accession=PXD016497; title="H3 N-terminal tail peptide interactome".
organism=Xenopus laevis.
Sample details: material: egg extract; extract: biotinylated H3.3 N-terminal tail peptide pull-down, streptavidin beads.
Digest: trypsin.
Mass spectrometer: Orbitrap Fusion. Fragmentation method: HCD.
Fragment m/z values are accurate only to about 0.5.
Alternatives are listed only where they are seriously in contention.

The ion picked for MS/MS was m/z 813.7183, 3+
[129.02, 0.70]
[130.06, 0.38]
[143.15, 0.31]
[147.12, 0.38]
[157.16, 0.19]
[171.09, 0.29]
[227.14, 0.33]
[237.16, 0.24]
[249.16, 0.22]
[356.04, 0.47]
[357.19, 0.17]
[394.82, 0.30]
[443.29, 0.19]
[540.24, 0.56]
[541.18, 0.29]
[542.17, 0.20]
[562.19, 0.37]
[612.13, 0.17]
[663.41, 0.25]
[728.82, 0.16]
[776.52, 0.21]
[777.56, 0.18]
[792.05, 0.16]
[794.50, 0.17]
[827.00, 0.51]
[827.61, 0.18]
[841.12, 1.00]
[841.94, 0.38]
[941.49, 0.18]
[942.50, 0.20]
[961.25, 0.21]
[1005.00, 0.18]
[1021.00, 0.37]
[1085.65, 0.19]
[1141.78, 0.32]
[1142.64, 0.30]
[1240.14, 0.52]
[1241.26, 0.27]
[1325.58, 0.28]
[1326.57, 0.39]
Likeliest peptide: GLENMDVPEEPSAESDAQPPKAK
Estimated probability: 90%
Calculated mass: 2438.1271 Da
Precursor error: +2.4 ppm
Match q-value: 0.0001
Precursor neutral mass: 2438.133 Da
Residues the ladder does not order: G1-L2, E3-V7, P8-E10, P11-S12, A13-E14, S15-Q18, P20-A22
Marked peaks: 147.12 is y1, 443.29 is y4, 540.24 is y5, 941.49 is y9, 1141.78 is y11, 1325.58 is y13, 663.41 is y13++, 841.12 is y16++, 171.09 is b2, 129.02 is y1-H2O, 143.15 is a2